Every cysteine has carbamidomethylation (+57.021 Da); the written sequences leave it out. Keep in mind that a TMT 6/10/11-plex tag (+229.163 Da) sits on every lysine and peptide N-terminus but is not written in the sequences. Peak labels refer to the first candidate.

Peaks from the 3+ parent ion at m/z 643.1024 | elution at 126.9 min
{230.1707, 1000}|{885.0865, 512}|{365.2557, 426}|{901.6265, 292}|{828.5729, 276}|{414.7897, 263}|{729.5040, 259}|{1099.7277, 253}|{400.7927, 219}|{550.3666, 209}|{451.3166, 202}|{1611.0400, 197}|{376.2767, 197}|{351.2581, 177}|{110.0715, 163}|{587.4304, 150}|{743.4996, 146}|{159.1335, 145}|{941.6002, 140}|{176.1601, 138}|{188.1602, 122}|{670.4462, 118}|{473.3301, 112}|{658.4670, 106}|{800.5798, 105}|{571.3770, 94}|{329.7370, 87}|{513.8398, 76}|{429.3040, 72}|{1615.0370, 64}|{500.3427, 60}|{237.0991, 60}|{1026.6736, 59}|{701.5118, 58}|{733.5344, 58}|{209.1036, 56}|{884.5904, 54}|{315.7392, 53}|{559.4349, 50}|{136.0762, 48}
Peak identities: y1 at 376.2767, y2 at 733.5344, y4 at 901.6265, y4++ at 451.3166, y6 at 1099.7277, y6++ at 550.3666, b1 at 587.4304, b2 at 658.4670, b2++ at 329.7370, b3 at 729.5040, b3++ at 365.2557, b4 at 828.5729, b4++ at 414.7897, b6 at 1026.6736, b6++ at 513.8398, a1 at 559.4349, a3 at 701.5118, a4 at 800.5798, internal AK at 429.3040, tag ion at 230.1707
Ranking:
  KAAVPTPAKK (99%)
Modified residues: only the fixed ones; Monoisotopic mass: 1926.2801 Da; Precursor mass error: +2.7 ppm; Matched intensity: 61%; Protein match: Nucleolin (Ncl, P09405); Protein's organism: Mus musculus; Order taken from the database: P5-T6, P7-A8

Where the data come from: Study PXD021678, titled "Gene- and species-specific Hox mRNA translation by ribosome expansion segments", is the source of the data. Sample organism: Mus musculus. The sample: strain: C3H/10T1/2; material: cell lysate; extract: 4xS1m aptamer RNA pulldown, RNase A eluate. Digestion: trypsin. The spectra come from LTQ Orbitrap Elite, and fragmentation was by HCD.